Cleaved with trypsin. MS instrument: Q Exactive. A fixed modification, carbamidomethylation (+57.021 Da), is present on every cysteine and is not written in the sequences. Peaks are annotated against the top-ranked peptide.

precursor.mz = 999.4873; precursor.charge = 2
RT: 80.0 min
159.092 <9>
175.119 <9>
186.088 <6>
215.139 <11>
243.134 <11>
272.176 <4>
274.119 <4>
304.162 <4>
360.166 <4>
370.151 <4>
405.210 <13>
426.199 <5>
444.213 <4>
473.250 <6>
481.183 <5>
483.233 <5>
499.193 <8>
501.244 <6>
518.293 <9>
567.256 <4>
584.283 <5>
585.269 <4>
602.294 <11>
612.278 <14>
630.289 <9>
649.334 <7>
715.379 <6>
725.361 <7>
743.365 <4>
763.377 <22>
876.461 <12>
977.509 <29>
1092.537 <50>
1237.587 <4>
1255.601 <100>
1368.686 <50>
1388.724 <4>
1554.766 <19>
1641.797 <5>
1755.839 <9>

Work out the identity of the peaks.
1255.601 y10, 1092.537 y9, 1368.686 y11, 977.509 y8, 763.377 y6, 1554.766 y12, 612.278 b6-H2O, 405.210 y3, 876.461 y7, 602.294 a6, 243.134 b2, 215.139 a2, 630.289 b6, 175.119 y1, 159.092 imm. W, 518.293 y4, 1755.839 y15, 725.361 b7-H2O, 649.334 y5, 426.199 b5-H2O, 1641.797 y13, 1237.587 y10-H2O, 274.119 int. SW, 304.162 y2, 444.213 b5

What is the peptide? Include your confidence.
LEGGSWLYDTINMLTER
Match probability: 99%